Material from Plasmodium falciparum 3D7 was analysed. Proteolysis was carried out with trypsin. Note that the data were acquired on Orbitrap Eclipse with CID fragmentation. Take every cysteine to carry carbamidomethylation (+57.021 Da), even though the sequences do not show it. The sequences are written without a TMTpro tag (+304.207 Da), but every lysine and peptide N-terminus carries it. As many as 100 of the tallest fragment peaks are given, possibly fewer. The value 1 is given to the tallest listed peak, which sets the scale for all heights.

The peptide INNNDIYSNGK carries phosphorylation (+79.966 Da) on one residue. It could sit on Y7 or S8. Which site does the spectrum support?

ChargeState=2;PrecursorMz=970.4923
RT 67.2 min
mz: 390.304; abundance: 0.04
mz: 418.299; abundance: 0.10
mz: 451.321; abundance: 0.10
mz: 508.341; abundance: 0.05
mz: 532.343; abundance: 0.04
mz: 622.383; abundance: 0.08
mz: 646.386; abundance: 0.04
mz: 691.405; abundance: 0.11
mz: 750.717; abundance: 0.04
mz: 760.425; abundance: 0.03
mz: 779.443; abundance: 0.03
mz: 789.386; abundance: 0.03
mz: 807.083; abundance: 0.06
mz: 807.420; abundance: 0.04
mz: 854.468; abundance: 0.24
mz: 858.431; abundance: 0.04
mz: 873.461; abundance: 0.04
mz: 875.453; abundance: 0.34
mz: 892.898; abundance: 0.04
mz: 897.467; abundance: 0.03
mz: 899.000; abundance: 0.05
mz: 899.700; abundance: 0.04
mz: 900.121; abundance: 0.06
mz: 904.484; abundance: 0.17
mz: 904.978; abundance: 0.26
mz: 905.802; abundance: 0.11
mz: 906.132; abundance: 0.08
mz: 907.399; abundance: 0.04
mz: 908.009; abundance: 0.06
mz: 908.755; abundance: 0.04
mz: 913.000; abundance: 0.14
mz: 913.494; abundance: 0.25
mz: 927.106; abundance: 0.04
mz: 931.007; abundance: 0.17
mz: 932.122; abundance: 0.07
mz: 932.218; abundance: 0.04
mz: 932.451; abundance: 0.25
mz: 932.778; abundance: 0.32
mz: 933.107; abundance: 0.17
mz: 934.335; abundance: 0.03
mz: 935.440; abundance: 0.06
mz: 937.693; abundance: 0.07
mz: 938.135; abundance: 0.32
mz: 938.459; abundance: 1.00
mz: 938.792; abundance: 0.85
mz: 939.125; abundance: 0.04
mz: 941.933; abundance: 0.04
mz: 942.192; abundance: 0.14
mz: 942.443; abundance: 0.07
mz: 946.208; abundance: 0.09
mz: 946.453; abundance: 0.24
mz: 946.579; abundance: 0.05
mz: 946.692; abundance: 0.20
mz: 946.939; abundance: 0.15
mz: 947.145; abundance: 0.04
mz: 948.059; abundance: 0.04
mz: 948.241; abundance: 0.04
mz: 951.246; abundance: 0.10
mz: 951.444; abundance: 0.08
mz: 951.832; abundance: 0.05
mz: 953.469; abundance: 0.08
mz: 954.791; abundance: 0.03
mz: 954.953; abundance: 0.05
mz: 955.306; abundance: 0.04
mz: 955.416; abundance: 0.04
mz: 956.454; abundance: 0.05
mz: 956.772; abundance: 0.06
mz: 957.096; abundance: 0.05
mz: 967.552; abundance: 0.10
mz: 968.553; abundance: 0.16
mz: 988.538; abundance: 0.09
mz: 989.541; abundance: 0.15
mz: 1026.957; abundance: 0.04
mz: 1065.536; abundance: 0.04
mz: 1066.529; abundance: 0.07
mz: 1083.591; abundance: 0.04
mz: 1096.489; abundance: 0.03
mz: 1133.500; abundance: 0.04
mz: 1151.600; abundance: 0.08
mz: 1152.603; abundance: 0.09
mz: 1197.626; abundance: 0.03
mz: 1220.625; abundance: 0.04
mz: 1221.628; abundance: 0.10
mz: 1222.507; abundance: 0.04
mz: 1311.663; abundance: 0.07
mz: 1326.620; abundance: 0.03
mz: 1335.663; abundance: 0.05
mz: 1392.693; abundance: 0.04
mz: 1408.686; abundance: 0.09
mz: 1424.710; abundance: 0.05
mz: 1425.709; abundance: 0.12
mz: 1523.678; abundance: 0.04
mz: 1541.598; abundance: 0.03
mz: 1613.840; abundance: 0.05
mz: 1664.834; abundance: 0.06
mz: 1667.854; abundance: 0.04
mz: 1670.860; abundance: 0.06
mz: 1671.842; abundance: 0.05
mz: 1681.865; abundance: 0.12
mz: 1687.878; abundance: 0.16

The modified site is S8, giving INNNDIYS[+79.9663]NGK. Evidence: y4 at 789.386 and b7 at 1151.600. Fits S8. Does not fit Y7.

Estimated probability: 99%
Fragment annotation:
b5: 875.453
y5-H3PO4: 854.468
y4-H3PO4: 691.405
y6-H3PO4: 967.552
b1: 418.299
y1: 451.321
b6: 988.538
b7 iso1: 1152.603
b7: 1151.600
y3: 622.383
y2: 508.341
y10-H3PO4: 1424.710
b2: 532.343
b3: 646.386
a1: 390.304
b5-NH3: 858.431
y6: 1065.536
b8-H3PO4: 1220.625
y4: 789.386
b4: 760.425